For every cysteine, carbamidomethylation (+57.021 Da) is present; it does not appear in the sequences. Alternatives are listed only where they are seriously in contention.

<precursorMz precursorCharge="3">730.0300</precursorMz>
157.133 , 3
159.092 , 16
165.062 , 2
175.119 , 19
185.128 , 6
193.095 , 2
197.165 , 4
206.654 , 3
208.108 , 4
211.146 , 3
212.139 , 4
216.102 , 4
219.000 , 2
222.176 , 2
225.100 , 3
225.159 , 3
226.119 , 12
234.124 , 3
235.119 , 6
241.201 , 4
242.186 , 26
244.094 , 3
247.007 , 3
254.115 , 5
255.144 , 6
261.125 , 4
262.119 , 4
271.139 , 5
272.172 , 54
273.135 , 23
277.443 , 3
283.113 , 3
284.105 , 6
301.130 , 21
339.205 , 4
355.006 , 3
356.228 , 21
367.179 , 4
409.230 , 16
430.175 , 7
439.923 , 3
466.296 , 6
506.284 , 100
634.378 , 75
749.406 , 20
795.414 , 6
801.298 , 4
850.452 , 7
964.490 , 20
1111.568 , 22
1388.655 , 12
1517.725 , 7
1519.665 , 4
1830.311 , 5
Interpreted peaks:
y1 +R 175.12
y2 +P 272.17
y3 +H 409.23
y4 +P 506.28
y5 +K 634.38
y6 +D 749.41
y7 +T 850.45
y8 +N 964.49
y9 +F 1111.57
y13 1517.73
b2 +LK 242.19
b3 +N 356.23
y2-NH3 255.14
b2-NH3 225.16
b3-NH3 339.21
internal FN-CO 234.12
internal PH 235.12
internal EGG 244.09
internal FN 262.12
internal NW-CO 273.14
internal NW 301.13
internal NWE 430.18
imm W 159.09
Putative peptide: LKNWEEGGYFNTDKPHPR
Estimated probability: 0.90
Modified residues: none
Formula: C99H142N28O29
Precursor mass error: +8.4 ppm
Intensity explained: 78%
Bonds covered: 12 of 17
Source protein: Fatty acid CoA ligase Acsl3 (ACSL3, O95573)
Protein positions: 508-525
Protein's organism: Homo sapiens
Observed mass: 2187.068 Da

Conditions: The sample analysed here came from Homo sapiens. Sample conditions: material: eutopic endometrial stromal cells; method: SILAC spike-in standard, Q Exactive LC-MS/MS. For digestion, trypsin was used. Ions fragmented via HCD.